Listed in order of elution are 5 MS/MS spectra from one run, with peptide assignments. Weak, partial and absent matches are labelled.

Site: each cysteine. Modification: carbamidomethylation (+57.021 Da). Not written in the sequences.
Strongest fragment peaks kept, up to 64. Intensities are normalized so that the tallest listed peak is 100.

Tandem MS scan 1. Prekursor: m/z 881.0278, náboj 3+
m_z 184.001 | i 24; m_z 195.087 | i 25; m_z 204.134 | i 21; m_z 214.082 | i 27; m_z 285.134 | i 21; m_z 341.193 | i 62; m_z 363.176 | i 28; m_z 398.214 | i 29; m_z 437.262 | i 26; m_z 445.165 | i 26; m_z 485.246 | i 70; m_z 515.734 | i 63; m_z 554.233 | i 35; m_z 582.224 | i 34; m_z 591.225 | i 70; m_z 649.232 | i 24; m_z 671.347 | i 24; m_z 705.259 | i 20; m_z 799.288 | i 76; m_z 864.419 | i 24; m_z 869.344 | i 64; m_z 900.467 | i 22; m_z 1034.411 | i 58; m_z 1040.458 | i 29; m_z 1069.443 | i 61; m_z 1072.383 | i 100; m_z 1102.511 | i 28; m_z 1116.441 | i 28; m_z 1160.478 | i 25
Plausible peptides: {"GSSGSQASDSEGHSENSDTQSVSGHGK with a sodium ion in place of a proton (+21.982 Da) (unlocalised)": "toss-up"}
Measured neutral mass: 2640.062 Da
Ion assignments:
m_z 184.001 | i 24 | annotation none; m_z 195.087 | i 25 | annotation int. GH; m_z 204.134 | i 21 | annotation y2; m_z 214.082 | i 27 | annotation b3-H2O; m_z 285.134 | i 21 | annotation none; m_z 341.193 | i 62 | annotation y3; m_z 363.176 | i 28 | annotation none; m_z 398.214 | i 29 | annotation y4; m_z 437.262 | i 26 | annotation none; m_z 445.165 | i 26 | annotation none; m_z 485.246 | i 70 | annotation y5; m_z 515.734 | i 63 | annotation none; m_z 554.233 | i 35 | annotation none; m_z 582.224 | i 34 | annotation none; m_z 591.225 | i 70 | annotation none; m_z 649.232 | i 24 | annotation none; m_z 671.347 | i 24 | annotation y7; m_z 705.259 | i 20 | annotation none; m_z 799.288 | i 76 | annotation b9; m_z 864.419 | i 24 | annotation none; m_z 869.344 | i 64 | annotation none; m_z 900.467 | i 22 | annotation y9; m_z 1034.411 | i 58 | annotation none; m_z 1040.458 | i 29 | annotation none; m_z 1069.443 | i 61 | annotation y21++; m_z 1072.383 | i 100 | annotation b12; m_z 1102.511 | i 28 | annotation y11; m_z 1116.441 | i 28 | annotation none; m_z 1160.478 | i 25 | annotation none

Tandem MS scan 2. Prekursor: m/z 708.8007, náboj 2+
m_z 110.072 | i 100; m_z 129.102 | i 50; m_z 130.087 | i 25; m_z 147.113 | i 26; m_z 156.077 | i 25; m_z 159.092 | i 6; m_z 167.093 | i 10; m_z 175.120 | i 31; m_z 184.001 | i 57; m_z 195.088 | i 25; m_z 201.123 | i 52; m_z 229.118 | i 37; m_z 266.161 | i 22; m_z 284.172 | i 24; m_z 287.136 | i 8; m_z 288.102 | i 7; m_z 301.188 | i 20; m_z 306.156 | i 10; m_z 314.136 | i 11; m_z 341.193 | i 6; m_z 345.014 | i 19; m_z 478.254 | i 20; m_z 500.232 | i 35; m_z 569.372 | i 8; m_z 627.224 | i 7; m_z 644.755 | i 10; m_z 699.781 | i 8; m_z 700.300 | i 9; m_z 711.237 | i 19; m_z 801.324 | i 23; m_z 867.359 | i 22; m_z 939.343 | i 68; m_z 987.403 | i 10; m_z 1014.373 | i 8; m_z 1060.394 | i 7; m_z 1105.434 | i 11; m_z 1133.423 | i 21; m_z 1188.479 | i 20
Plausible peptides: {"VENSWGEDHGHK with a sodium ion in place of a proton (+21.982 Da) (unlocalised)": "very likely"}
Measured neutral mass: 1415.587 Da
Ion assignments:
m_z 110.072 | i 100 | annotation imm H; m_z 129.102 | i 50 | annotation y1-H2O; m_z 130.087 | i 25 | annotation y1-NH3; m_z 147.113 | i 26 | annotation y1; m_z 156.077 | i 25 | annotation none; m_z 159.092 | i 6 | annotation imm W; m_z 167.093 | i 10 | annotation int. HG-CO; m_z 175.120 | i 31 | annotation none; m_z 184.001 | i 57 | annotation none; m_z 195.088 | i 25 | annotation int. HG; m_z 201.123 | i 52 | annotation a2; m_z 229.118 | i 37 | annotation b2; m_z 266.161 | i 22 | annotation y2-H2O; m_z 284.172 | i 24 | annotation y2; m_z 287.136 | i 8 | annotation none; m_z 288.102 | i 7 | annotation none; m_z 301.188 | i 20 | annotation none; m_z 306.156 | i 10 | annotation none; m_z 314.136 | i 11 | annotation none; m_z 341.193 | i 6 | annotation y3; m_z 345.014 | i 19 | annotation none; m_z 478.254 | i 20 | annotation y4; m_z 500.232 | i 35 | annotation none; m_z 569.372 | i 8 | annotation none; m_z 627.224 | i 7 | annotation none; m_z 644.755 | i 10 | annotation none; m_z 699.781 | i 8 | annotation none; m_z 700.300 | i 9 | annotation none; m_z 711.237 | i 19 | annotation none; m_z 801.324 | i 23 | annotation y7; m_z 867.359 | i 22 | annotation none; m_z 939.343 | i 68 | annotation b8; m_z 987.403 | i 10 | annotation y8; m_z 1014.373 | i 8 | annotation none; m_z 1060.394 | i 7 | annotation none; m_z 1105.434 | i 11 | annotation a10; m_z 1133.423 | i 21 | annotation b10; m_z 1188.479 | i 20 | annotation y10

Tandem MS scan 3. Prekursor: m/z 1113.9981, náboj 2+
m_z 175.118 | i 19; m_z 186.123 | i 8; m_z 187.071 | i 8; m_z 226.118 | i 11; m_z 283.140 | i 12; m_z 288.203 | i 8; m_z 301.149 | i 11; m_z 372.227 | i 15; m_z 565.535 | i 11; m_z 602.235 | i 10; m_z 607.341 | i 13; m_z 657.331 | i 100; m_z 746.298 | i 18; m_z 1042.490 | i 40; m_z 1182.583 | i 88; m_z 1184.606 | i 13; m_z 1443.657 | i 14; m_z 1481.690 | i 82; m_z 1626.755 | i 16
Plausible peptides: {"GEDGKDGSP[Oxidation]GEP[Oxidation]GANGLPGAAGER": "toss-up"}
Measured neutral mass: 2225.982 Da
Ion assignments:
m_z 175.118 | i 19 | annotation y1; m_z 186.123 | i 8 | annotation int. GK; m_z 187.071 | i 8 | annotation b2; m_z 226.118 | i 11 | annotation int. PGA; m_z 283.140 | i 12 | annotation none; m_z 288.203 | i 8 | annotation none; m_z 301.149 | i 11 | annotation int. DGK; m_z 372.227 | i 15 | annotation none; m_z 565.535 | i 11 | annotation none; m_z 602.235 | i 10 | annotation b6; m_z 607.341 | i 13 | annotation none; m_z 657.331 | i 100 | annotation y7; m_z 746.298 | i 18 | annotation b8; m_z 1042.490 | i 40 | annotation none; m_z 1182.583 | i 88 | annotation y13; m_z 1184.606 | i 13 | annotation none; m_z 1443.657 | i 14 | annotation none; m_z 1481.690 | i 82 | annotation y16; m_z 1626.755 | i 16 | annotation none

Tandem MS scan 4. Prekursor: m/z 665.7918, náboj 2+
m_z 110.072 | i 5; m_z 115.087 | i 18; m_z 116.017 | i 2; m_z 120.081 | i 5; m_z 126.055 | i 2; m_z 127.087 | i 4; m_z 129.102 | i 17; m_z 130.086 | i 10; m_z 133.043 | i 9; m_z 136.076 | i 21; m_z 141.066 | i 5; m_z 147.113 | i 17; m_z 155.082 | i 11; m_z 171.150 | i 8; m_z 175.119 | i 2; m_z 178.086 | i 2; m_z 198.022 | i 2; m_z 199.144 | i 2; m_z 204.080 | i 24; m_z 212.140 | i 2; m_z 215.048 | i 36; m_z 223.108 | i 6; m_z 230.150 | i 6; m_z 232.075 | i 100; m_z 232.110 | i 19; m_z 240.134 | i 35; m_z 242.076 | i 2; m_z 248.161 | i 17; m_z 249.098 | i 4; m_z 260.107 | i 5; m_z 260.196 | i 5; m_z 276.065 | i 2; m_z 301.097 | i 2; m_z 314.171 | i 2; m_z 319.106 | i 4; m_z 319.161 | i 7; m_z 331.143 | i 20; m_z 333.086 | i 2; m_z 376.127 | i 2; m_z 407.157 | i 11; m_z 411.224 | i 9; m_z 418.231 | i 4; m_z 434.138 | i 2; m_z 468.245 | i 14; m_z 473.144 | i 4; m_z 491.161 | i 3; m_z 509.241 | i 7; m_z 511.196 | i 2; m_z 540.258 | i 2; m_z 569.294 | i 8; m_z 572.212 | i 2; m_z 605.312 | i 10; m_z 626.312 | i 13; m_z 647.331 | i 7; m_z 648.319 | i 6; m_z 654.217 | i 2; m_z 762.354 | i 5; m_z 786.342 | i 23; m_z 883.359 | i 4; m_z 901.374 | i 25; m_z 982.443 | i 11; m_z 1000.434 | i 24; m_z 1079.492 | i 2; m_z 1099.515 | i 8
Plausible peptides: {"ACVVDCGTGYTK": "near certain"}
Calculated monoisotopic mass: 1329.5693 Da
Precursor mass error: -0.2 ppm
Share of listed intensity explained: 64%
Measured neutral mass: 1329.569 Da
Termini: one end was not made by the enzyme
Ion assignments:
m_z 110.072 | i 5 | annotation none; m_z 115.087 | i 18 | annotation none; m_z 116.017 | i 2 | annotation none; m_z 120.081 | i 5 | annotation none; m_z 126.055 | i 2 | annotation none; m_z 127.087 | i 4 | annotation none; m_z 129.102 | i 17 | annotation y1-H2O; m_z 130.086 | i 10 | annotation y1-NH3; m_z 133.043 | i 9 | annotation imm C(cam); m_z 136.076 | i 21 | annotation imm Y; m_z 141.066 | i 5 | annotation none; m_z 147.113 | i 17 | annotation y1; m_z 155.082 | i 11 | annotation none; m_z 171.150 | i 8 | annotation int. VV-CO; m_z 175.119 | i 2 | annotation none; m_z 178.086 | i 2 | annotation none; m_z 198.022 | i 2 | annotation none; m_z 199.144 | i 2 | annotation int. VV; m_z 204.080 | i 24 | annotation a2; m_z 212.140 | i 2 | annotation none; m_z 215.048 | i 36 | annotation none; m_z 223.108 | i 6 | annotation none; m_z 230.150 | i 6 | annotation y2-H2O; m_z 232.075 | i 100 | annotation b2; m_z 232.110 | i 19 | annotation int. CV-CO; m_z 240.134 | i 35 | annotation none; m_z 242.076 | i 2 | annotation none; m_z 248.161 | i 17 | annotation y2; m_z 249.098 | i 4 | annotation none; m_z 260.107 | i 5 | annotation int. CV; m_z 260.196 | i 5 | annotation none; m_z 276.065 | i 2 | annotation int. DC; m_z 301.097 | i 2 | annotation int. CGT-H2O; m_z 314.171 | i 2 | annotation int. VVD; m_z 319.106 | i 4 | annotation int. CGT; m_z 319.161 | i 7 | annotation none; m_z 331.143 | i 20 | annotation b3; m_z 333.086 | i 2 | annotation int. DCG; m_z 376.127 | i 2 | annotation int. CGTG; m_z 407.157 | i 11 | annotation none; m_z 411.224 | i 9 | annotation y3; m_z 418.231 | i 4 | annotation none; m_z 434.138 | i 2 | annotation int. DCGT; m_z 468.245 | i 14 | annotation y4; m_z 473.144 | i 4 | annotation none; m_z 491.161 | i 3 | annotation none; m_z 509.241 | i 7 | annotation none; m_z 511.196 | i 2 | annotation none; m_z 540.258 | i 2 | annotation none; m_z 569.294 | i 8 | annotation y5; m_z 572.212 | i 2 | annotation none; m_z 605.312 | i 10 | annotation none; m_z 626.312 | i 13 | annotation y6; m_z 647.331 | i 7 | annotation none; m_z 648.319 | i 6 | annotation none; m_z 654.217 | i 2 | annotation none; m_z 762.354 | i 5 | annotation none; m_z 786.342 | i 23 | annotation y7; m_z 883.359 | i 4 | annotation y8-H2O; m_z 901.374 | i 25 | annotation y8; m_z 982.443 | i 11 | annotation none; m_z 1000.434 | i 24 | annotation y9; m_z 1079.492 | i 2 | annotation none; m_z 1099.515 | i 8 | annotation y10

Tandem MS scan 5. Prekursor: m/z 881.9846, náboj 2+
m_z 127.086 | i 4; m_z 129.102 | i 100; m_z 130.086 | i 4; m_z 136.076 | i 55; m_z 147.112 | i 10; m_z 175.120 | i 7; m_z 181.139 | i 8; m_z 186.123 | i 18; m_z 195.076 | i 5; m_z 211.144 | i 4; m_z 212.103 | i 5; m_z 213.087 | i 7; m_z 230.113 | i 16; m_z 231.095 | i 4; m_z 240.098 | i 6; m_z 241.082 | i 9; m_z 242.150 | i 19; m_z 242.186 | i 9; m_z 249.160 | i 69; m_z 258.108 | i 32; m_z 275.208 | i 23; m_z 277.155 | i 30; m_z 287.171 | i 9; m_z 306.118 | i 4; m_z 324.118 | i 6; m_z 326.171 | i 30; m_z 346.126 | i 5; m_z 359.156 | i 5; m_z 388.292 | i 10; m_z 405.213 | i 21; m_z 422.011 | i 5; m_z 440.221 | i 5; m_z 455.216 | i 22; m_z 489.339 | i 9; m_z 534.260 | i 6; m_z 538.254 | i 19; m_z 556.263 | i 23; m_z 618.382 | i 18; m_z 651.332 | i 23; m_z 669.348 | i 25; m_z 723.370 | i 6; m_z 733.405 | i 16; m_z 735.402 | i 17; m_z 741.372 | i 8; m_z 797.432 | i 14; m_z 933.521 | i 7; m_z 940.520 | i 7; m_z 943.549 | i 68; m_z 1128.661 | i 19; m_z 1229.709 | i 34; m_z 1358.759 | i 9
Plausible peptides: {"YLQETGKPLDETLKK": "near certain"}
Calculated monoisotopic mass: 1761.9513 Da
Precursor mass error: +1.9 ppm
Share of listed intensity explained: 83%
Measured neutral mass: 1761.955 Da
Termini: one end was not made by the enzyme
Ion assignments:
m_z 127.086 | i 4 | annotation none; m_z 129.102 | i 100 | annotation y1-H2O; m_z 130.086 | i 4 | annotation y1-NH3; m_z 136.076 | i 55 | annotation imm Y; m_z 147.112 | i 10 | annotation y1; m_z 175.120 | i 7 | annotation none; m_z 181.139 | i 8 | annotation none; m_z 186.123 | i 18 | annotation int. GK; m_z 195.076 | i 5 | annotation none; m_z 211.144 | i 4 | annotation int. PL; m_z 212.103 | i 5 | annotation none; m_z 213.087 | i 7 | annotation none; m_z 230.113 | i 16 | annotation int. QE-CO; m_z 231.095 | i 4 | annotation none; m_z 240.098 | i 6 | annotation int. QE-H2O; m_z 241.082 | i 9 | annotation none; m_z 242.150 | i 19 | annotation int. LQ; m_z 242.186 | i 9 | annotation int. LK; m_z 249.160 | i 69 | annotation a2; m_z 258.108 | i 32 | annotation int. QE; m_z 275.208 | i 23 | annotation y2; m_z 277.155 | i 30 | annotation b2; m_z 287.171 | i 9 | annotation int. TGK; m_z 306.118 | i 4 | annotation none; m_z 324.118 | i 6 | annotation none; m_z 326.171 | i 30 | annotation int. PLD; m_z 346.126 | i 5 | annotation int. DET; m_z 359.156 | i 5 | annotation int. QET; m_z 388.292 | i 10 | annotation y3; m_z 405.213 | i 21 | annotation b3; m_z 422.011 | i 5 | annotation none; m_z 440.221 | i 5 | annotation none; m_z 455.216 | i 22 | annotation int. PLDE; m_z 489.339 | i 9 | annotation y4; m_z 534.260 | i 6 | annotation b4; m_z 538.254 | i 19 | annotation none; m_z 556.263 | i 23 | annotation int. PLDET; m_z 618.382 | i 18 | annotation y5; m_z 651.332 | i 23 | annotation none; m_z 669.348 | i 25 | annotation int. PLDETL; m_z 723.370 | i 6 | annotation none; m_z 733.405 | i 16 | annotation y6; m_z 735.402 | i 17 | annotation y13-NH3++; m_z 741.372 | i 8 | annotation none; m_z 797.432 | i 14 | annotation none; m_z 933.521 | i 7 | annotation none; m_z 940.520 | i 7 | annotation none; m_z 943.549 | i 68 | annotation y8; m_z 1128.661 | i 19 | annotation y10; m_z 1229.709 | i 34 | annotation y11; m_z 1358.759 | i 9 | annotation y12

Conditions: Species of origin: Homo sapiens. The study examines how intrinsic aging and photoaging change the proteomic composition of the human dermal extracellular matrix. Skin from six donors in two groups (likely young and aged) was sampled at the hip, the inner arm (sun-protected) and the forearm (sun-exposed). Each sample was split into sequential cellular, soluble ECM and insoluble ECM fractions, which were analysed separately. Sample conditions: material: skin, inner arm (sun-protected); extract: cellular fraction (NaCl/CHAPS). The peptides result from digestion with trypsin. MS instrument: LTQ Orbitrap Velos.